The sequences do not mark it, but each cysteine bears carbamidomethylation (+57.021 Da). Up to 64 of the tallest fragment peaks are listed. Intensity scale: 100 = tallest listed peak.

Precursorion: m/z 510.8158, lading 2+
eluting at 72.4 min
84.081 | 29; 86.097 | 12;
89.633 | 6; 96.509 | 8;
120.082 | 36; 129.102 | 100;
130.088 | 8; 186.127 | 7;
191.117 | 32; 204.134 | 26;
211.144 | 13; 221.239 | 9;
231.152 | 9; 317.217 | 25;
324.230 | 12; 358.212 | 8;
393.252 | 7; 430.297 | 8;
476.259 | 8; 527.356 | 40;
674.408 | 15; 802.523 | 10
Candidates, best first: {"AFKFPLLGK": "99%"}
PTMs: none
Calculated monoisotopic mass: 1019.6168 Da
Error: +0.3 ppm
Cleavages seen: 5 of 8
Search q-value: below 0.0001
Neutral mass: 1019.617 Da
Peak annotations:
- y2+ +GK, 204.134
- y3+ +L, 317.217
- y4+ +L, 430.297
- y5+ +P, 527.356
- y7+ +KF, 802.523
- y1-H2O+, 129.102
- y1-NH3+, 130.088
- y7-NH3++, 393.252
- b4-H2O+, 476.259
- a2+, 191.117
- internal PL, 211.144
- internal PLL, 324.230
- internal FPL, 358.212
- Imm-K-NH3, 84.081
- Imm-L/I, 86.097
- Imm-F, 120.082

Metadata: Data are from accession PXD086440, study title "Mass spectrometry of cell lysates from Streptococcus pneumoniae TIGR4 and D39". Species listed for the study: Streptococcus pneumoniae TIGR4 and Streptococcus pneumoniae D39. Digestion: trypsin. The measurements were made on Q Exactive HF.